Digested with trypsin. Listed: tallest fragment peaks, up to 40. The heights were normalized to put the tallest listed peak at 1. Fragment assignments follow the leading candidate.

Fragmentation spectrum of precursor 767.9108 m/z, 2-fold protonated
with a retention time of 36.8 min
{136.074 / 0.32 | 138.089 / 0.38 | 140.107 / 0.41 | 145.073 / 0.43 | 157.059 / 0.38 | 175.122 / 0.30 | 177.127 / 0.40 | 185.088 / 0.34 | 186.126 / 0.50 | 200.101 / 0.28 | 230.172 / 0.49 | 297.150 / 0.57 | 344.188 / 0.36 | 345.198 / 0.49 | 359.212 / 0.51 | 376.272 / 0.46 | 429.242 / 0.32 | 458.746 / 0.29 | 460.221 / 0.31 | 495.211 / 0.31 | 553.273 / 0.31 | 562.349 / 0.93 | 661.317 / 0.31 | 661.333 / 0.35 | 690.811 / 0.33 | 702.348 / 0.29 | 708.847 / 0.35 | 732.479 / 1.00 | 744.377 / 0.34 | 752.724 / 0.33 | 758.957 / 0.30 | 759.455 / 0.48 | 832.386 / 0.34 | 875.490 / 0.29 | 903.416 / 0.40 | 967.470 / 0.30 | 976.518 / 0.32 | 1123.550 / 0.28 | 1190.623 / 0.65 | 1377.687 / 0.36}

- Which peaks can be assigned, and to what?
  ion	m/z
y2	562.349
y8	1190.623
b1	345.198
y1	376.272
b2	460.221
b4	702.348

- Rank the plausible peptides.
    (tmt)-N(deam)DELEAAWK(tmt) - 99%

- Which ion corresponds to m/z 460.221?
  The peak at m/z 460.221 is the ion b2, which here means the first 2 residues (ND), charge 1+.

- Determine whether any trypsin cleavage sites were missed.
  Missed sites: 0.

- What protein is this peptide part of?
  Glucose-6-phosphate 1-dehydrogenase (HaLaN_06760, A0A699YPV1, Haematococcus lacustris), residues 75 to 83.